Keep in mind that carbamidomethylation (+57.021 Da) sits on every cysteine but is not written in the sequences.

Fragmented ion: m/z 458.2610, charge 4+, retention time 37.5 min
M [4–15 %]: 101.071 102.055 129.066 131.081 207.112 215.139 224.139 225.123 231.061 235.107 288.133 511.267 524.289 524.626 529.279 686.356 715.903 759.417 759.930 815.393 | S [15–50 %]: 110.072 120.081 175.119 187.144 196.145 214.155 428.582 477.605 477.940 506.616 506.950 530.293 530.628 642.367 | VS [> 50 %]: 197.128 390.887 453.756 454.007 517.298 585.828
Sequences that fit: {"QLASFLHGNASLLFRR": "90%"}
Chemical formula: C83H132N26O21
Calculated mass: 1829.0060 Da
Backbone bonds with an ion: 7 of 15
Protein match: Breast cancer anti-estrogen resistance protein 1 (BCAR1, P56945)
Protein positions: 592-607
Precursor neutral mass: 1829.015 Da
Order not shown by the fragments: Q1-L2, G8-R15
Fragment ions:
a1	101.07
imm(H)	110.07
imm(F)	120.08
y1	175.12
int. SF-CO	207.11
a2	214.16
b2-H2O	224.14
b2-NH3	225.12
int. SF	235.11
y10^3	390.89
y11^3	428.58
p-H2O^4	453.76
p-NH3^4	454.01
y12^3	477.61
y12^3 13C	477.94
y13^3	506.62
y13^3 13C	506.95
b10-H2O^2	511.27
y9^2	517.30
b5-H2O	529.28
y14^3	530.29
y14^3 13C	530.63
y10^2	585.83
y11^2	642.37
y12^2	715.90
y13^2	759.42

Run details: Source organism: Homo sapiens. Sample conditions: strain: HUVEC; material: endothelial cell lysate immunoprecipitate; treatment: VEGF; time: 60 min; method: nanoLC-MS/MS Q Exactive, label-free DDA. The enzyme used for digestion was trypsin. Fragmentation was done with HCD.